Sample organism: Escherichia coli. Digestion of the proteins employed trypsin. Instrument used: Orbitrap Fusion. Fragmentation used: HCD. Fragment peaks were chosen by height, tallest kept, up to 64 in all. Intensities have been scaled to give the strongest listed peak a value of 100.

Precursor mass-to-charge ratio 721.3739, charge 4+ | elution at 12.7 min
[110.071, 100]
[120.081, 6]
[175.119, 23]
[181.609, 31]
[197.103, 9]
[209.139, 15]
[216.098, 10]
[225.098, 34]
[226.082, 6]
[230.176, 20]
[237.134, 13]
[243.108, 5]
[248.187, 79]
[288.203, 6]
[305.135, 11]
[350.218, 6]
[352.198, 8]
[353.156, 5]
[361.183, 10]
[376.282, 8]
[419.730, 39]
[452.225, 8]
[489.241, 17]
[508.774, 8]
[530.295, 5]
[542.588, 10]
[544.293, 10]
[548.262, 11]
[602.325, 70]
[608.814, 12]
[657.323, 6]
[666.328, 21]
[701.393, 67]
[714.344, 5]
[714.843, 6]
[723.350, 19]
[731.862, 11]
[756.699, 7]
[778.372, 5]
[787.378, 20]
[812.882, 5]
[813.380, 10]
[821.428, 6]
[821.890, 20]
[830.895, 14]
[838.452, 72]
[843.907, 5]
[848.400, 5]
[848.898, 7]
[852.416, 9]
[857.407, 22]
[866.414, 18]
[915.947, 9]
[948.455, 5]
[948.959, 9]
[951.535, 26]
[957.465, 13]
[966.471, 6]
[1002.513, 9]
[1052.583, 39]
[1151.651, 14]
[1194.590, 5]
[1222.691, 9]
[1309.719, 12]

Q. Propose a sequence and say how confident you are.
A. (tmt)-HSQVFSTAEDNQSAVTIHVLQGER (0.99)

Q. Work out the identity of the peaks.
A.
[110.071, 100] [imm. H]
[120.081, 6] [imm. F]
[175.119, 23] [y_1]
[181.609, 31] [?]
[197.103, 9] [?]
[209.139, 15] [int. HV-CO]
[216.098, 10] [int. SQ]
[225.098, 34] [?]
[226.082, 6] [?]
[230.176, 20] [?]
[237.134, 13] [int. HV]
[243.108, 5] [int. NQ]
[248.187, 79] [?]
[288.203, 6] [?]
[305.135, 11] [?]
[350.218, 6] [int. IHV]
[352.198, 8] [int. TIH]
[353.156, 5] [?]
[361.183, 10] [y_3]
[376.282, 8] [?]
[419.730, 39] [y_7 2+]
[452.225, 8] [?]
[489.241, 17] [y_4]
[508.774, 8] [b_7 2+]
[530.295, 5] [?]
[542.588, 10] [?]
[544.293, 10] [b_8 2+]
[548.262, 11] [?]
[602.325, 70] [y_5]
[608.814, 12] [b_9 2+]
[657.323, 6] [b_10-H2O 2+]
[666.328, 21] [b_10 2+]
[701.393, 67] [y_6]
[714.344, 5] [b_11-H2O 2+]
[714.843, 6] [b_11-NH3 2+]
[723.350, 19] [b_11 2+]
[731.862, 11] [?]
[756.699, 7] [?]
[778.372, 5] [b_12-H2O 2+]
[787.378, 20] [b_12 2+]
[812.882, 5] [?]
[813.380, 10] [?]
[821.428, 6] [y_7-NH3]
[821.890, 20] [b_13-H2O 2+]
[830.895, 14] [b_13 2+]
[838.452, 72] [y_7]
[843.907, 5] [?]
[848.400, 5] [?]
[848.898, 7] [?]
[852.416, 9] [?]
[857.407, 22] [b_14-H2O 2+]
[866.414, 18] [b_14 2+]
[915.947, 9] [b_15 2+]
[948.455, 5] [?]
[948.959, 9] [?]
[951.535, 26] [y_8]
[957.465, 13] [b_16-H2O 2+]
[966.471, 6] [b_16 2+]
[1002.513, 9] [?]
[1052.583, 39] [y_9]
[1151.651, 14] [y_10]
[1194.590, 5] [?]
[1222.691, 9] [y_11]
[1309.719, 12] [y_12]